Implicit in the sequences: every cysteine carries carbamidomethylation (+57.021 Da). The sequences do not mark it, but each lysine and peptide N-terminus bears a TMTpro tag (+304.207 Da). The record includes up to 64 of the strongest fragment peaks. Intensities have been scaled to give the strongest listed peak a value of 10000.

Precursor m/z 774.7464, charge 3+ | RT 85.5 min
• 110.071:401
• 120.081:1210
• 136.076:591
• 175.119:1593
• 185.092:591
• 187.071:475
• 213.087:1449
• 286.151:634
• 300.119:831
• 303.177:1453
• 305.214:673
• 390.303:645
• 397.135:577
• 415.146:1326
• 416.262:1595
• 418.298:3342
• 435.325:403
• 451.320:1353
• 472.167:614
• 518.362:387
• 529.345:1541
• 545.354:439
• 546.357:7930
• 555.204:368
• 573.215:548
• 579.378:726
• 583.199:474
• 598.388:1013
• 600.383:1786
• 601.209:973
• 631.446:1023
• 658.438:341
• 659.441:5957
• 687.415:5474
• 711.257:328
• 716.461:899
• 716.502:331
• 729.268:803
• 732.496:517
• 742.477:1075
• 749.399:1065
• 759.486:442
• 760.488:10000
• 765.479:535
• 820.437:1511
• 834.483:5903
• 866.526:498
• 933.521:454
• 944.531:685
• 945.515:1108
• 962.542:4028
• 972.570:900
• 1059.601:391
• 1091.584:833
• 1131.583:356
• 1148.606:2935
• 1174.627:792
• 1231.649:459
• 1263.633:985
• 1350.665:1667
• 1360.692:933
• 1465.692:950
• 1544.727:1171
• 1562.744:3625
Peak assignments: 120.081 [immonium F] | 175.119 [y1] | 185.092 [internal PD-28] | 187.071 [internal GE] | 213.087 [internal PD] | 286.151 [y2-17] | 300.119 [internal PDS] | 303.177 [y2] | 305.214 [tag ion] | 390.303 [a1] | 415.146 [internal PDSN(+0.98)] | 416.262 [y3] | 418.298 [b1] | 472.167 [internal PDSN(+0.98)G] | 518.362 [a2] | 529.345 [y4] | 546.357 [b2] | 600.383 [y5] | 601.209 [internal PDSN(+0.98)GE] | 631.446 [a3] | 659.441 [b3] | 687.415 [y6] | 732.496 [a4] | 742.477 [b4-18] | 760.488 [b4] | 834.483 [y7] | 944.531 [y8-18] | 945.515 [y8-17] | 962.542 [y8] | 972.570 [b6] | 1059.601 [b7] | 1091.584 [y9] | 1131.583 [y10-17] | 1148.606 [y10] | 1174.627 [b8] | 1231.649 [b9] | 1263.633 [y11] | 1350.665 [y12] | 1360.692 [b10] | 1465.692 [y13] | 1544.727 [y14-18] | 1562.744 [y14]
Top candidate: LQITPDSN(+0.98)GEQFSALIQR
Chance of being right: 0.99
Mods: deamidation on N8; Chemical formula: C95[13C]7H165N25[15N]2O34; Theoretical neutral mass: 2321.2188 Da; Mass error: -0.6 ppm; Share of listed intensity explained: 85%; Backbone bonds with an ion: 17 of 17; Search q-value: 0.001; Protein match: HECT-type E3 ubiquitin transferase (Nedd4l, A0A0G2JUY1); Residues: 581-598; Order not fixed by the main ion series: none

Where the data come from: In terms of species, the sample is from Rattus norvegicus. The sample: material: hippocampus; time: aged (70 weeks old at start); tmt mix: ethanol gavage and water gavage rats; fraction: 24. Digestion enzyme: trypsin. Instrument = Q Exactive HF.